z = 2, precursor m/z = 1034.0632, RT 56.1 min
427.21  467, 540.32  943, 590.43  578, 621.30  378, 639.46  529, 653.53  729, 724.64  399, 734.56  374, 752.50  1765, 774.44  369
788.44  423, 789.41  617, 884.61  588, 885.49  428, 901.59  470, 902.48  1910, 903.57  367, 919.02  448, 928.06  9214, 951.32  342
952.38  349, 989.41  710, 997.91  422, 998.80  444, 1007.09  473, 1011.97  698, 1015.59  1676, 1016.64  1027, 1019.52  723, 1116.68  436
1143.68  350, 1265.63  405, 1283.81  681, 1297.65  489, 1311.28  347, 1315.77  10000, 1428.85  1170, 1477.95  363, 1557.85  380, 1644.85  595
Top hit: IVPISEIPSDLEAID(+57.02)IGTK (moderate)
Fragment ions: {"y(5)": 590.43, "b(6)-H2O": 621.30, "b(6)": 639.46, "a(7)": 724.64, "b(7)-H2O": 734.56, "b(7)": 752.50, "y(7)": 774.44, "y(8)": 903.57, "y(17)-H2O++": 919.02, "y(17)++": 928.06, "y(9)": 1016.64, "y(12)-H2O": 1297.65, "y(12)": 1315.77, "y(13)": 1428.85, "b(14)": 1477.95, "y(14)": 1557.85, "y(15)": 1644.85}

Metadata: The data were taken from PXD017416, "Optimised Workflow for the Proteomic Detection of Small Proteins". Sample from Bacillus subtilis subsp. subtilis str. 168. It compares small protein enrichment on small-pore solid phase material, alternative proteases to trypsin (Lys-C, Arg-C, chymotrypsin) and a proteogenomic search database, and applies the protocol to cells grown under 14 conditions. Sample conditions: strain: 168 trp+; material: cells (intracellular proteins); extract: Lys-C digest; method: LTQ Orbitrap Elite, CID. Proteolysis: trypsin. Fragmentation was done with CID. Fragment tolerance: 0.5 m/z.